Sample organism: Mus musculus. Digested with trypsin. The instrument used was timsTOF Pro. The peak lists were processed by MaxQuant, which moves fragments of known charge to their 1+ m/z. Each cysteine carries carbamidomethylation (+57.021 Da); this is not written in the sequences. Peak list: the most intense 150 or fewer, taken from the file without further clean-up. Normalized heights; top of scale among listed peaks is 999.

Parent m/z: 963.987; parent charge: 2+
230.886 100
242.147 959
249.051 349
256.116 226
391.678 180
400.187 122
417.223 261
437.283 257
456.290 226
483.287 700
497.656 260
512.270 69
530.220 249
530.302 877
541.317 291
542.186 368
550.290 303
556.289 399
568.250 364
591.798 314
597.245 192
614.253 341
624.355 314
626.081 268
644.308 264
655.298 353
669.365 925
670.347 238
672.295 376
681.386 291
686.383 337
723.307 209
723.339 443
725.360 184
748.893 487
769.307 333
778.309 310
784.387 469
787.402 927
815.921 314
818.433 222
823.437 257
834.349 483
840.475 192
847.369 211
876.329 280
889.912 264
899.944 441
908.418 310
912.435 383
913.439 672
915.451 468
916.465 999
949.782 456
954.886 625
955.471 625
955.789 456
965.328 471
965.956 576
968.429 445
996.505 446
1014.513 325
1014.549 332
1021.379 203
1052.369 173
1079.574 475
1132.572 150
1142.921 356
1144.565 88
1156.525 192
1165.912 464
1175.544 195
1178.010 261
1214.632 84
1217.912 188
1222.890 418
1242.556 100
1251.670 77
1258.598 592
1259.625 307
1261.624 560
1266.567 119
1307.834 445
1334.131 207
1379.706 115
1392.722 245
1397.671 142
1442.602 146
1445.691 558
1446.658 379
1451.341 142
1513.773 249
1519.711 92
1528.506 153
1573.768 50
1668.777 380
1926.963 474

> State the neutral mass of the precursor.
In daltons, 1925.959, from (m/z − 1.00728) × 2.

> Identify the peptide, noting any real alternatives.
- IQIQWDEVQEQLQNR [0.99]

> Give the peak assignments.
242.147 is b2, 400.187 is y3-17, 417.223 is y3, 483.287 is b4, 530.220 is internal WDEV, 530.302 is y4, 556.289 is internal QIQW, 669.365 is b5, 784.387 is b6, 787.402 is y6, 913.439 is b7, 915.451 is y7, 955.471 is parent-17^2+, 996.505 is y8-18, 1014.549 is y8, 1258.598 is y10, 1397.671 is b11, 1668.777 is y13-17, 1926.963 is parent

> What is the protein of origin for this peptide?
Dystrophin (Dmd, P11531), residues 2550 to 2564.

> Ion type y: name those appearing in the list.
y3, y4, y6, y7, y8 and y10.